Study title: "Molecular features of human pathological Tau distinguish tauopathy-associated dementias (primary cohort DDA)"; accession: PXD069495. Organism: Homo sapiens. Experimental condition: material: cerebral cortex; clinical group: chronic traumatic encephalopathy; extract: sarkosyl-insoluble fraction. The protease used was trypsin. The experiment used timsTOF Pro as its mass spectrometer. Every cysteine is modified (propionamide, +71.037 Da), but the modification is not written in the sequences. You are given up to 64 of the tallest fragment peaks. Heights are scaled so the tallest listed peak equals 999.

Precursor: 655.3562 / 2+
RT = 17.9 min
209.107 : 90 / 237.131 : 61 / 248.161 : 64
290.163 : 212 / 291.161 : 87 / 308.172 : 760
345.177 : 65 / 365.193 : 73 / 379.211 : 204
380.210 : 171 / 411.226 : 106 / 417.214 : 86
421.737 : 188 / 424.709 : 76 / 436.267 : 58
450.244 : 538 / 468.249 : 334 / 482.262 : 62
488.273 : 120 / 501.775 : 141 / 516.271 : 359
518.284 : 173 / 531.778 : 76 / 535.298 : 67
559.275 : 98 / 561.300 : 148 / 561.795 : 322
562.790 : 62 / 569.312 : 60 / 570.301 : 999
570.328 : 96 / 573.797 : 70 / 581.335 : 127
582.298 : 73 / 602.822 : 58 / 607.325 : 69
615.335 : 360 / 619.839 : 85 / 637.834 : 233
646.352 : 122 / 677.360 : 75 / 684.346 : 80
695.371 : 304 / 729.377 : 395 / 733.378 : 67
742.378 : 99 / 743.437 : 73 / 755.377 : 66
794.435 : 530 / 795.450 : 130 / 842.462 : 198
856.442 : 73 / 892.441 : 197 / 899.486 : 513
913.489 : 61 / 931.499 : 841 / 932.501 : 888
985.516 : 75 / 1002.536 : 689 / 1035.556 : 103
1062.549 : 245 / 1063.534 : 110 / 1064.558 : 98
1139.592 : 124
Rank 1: AVHAHVNLGYTK
How sure: secure
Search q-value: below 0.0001
Precursor neutral mass: 1308.698 Da
Labelled peaks: 248.161: y2+ | 290.163: b3-H2O+ | 308.172: b3+ | 365.193: b7++ | 379.211: b4+ | 411.226: y3+ | 421.737: b8++ | 450.244: b9++ | 468.249: y4+ | 488.273: a5+ | 501.775: y9++ | 516.271: b5+ | 531.778: b10++ | 561.300: y10-H2O++ | 561.795: y10-NH3++ | 570.301: y10++ | 573.797: b11-NH3++ | 581.335: y5+ | 582.298: b11++ | 615.335: b6+ | 619.839: y11++ | 646.352: precursor-H2O++ | 677.360: y6-H2O+ | 695.371: y6+ | 729.377: b7+ | 794.435: y7+ | 842.462: b8+ | 899.486: b9+ | 913.489: y8-H2O+ | 931.499: y8+ | 932.501: y8+ isotope | 985.516: y9-NH3+ | 1002.536: y9+ | 1062.549: b10+ | 1139.592: y10+